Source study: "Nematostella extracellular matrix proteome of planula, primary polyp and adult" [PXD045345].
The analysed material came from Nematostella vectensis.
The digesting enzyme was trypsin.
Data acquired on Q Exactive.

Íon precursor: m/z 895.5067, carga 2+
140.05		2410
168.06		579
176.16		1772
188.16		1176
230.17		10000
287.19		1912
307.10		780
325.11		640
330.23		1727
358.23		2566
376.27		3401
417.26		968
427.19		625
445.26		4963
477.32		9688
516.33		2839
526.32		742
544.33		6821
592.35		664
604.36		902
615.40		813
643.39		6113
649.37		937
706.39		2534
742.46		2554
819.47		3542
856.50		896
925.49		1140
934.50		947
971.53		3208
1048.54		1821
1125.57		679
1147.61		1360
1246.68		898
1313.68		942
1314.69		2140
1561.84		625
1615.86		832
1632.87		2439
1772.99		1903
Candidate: (+229.16)-GASVVVNDLGGDTK(+229.16) (99%)
Modified residues: a TMT 6/10/11-plex tag on the N-terminus and a TMT 6/10/11-plex tag on K14; Chemical formula: C71[13C]8H134N18[15N]2O26; Calculated mass: 1788.9987 Da; Bond coverage: 13 of 13; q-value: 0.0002; From protein: Peroxisomal multifunctional enzyme type 2 (NEMVEDRAFT_v1g217427, A7STV7); Position in protein: 34-47; Protein's organism: Nematostella vectensis
Annotation:
376.27,y(1)+
477.32,y(2)+
592.35,y(3)+
649.37,y(4)+
706.39,y(5)+
819.47,y(6)+
934.50,y(7)+
1048.54,y(8)+
1147.61,y(9)+
1246.68,y(10)+
287.19,b(1)+
358.23,b(2)+
445.26,b(3)+
544.33,b(4)+
643.39,b(5)+
742.46,b(6)+
856.50,b(7)+
971.53,b(8)+
1313.68,b(12)+
526.32,b(4)-H2O+
330.23,a(2)+
417.26,a(3)+
516.33,a(4)+
615.40,a(5)+
230.17,tag ion